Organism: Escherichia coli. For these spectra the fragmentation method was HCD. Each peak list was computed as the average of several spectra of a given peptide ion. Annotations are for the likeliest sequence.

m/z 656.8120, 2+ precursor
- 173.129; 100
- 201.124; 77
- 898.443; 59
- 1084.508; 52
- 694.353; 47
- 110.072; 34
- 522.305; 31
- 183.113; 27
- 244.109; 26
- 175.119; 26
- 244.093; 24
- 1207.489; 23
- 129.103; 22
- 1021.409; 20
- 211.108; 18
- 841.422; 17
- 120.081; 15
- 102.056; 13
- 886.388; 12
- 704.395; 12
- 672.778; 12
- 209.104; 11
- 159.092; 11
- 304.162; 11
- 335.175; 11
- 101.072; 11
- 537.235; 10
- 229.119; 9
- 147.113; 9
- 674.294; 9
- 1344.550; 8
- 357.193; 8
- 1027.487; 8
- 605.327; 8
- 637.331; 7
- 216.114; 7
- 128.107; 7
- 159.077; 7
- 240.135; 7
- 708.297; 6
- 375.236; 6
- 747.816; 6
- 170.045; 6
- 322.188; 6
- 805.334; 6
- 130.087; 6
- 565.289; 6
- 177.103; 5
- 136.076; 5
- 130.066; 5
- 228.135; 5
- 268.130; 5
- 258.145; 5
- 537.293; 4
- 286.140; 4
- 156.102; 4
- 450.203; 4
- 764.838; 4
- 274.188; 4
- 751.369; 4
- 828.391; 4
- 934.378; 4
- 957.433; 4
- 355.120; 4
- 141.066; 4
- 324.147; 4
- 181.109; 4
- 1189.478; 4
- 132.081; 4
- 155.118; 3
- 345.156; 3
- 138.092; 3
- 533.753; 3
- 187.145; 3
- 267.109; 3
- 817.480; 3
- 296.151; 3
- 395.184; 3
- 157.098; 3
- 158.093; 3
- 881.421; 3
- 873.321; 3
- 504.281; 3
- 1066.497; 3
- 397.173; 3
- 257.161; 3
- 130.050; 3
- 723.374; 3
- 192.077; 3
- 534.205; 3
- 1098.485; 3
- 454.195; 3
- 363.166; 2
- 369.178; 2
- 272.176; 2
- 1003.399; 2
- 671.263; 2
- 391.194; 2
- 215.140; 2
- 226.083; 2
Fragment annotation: a_2 (201.124); y_8 (898.443); y_10 (1084.508); y_6 (694.353); y_4 (522.305); y_1 (175.119); int(GEG) (244.093); int(VG-CO) (129.103); b_2-H2O (211.108); y_7 (841.422); immonium F (120.081); a_1 (102.056); b_2 (229.119); y_9 (1027.487); y_5 (637.331); y_3 (375.236); b_3-H2O (268.130); a_3 (258.145); b_3 (286.140); y_2 (274.188); y_10-H2O^2+ (533.753); int(VG) (157.098); y_1-NH3 (158.093); y_8-NH3 (881.421); y_10-H2O (1066.497); b_4-H2O (397.173); y_2-NH3 (257.161); b_5-H2O (454.195); int(GEG-H2O) (226.083)
Best candidate: EVGEGFGDFTVR [99%]
Modified residues: none
Monoisotopic mass: 1311.6095 Da
Matched intensity: 45%
Residues whose order the peaks leave open: E1-V2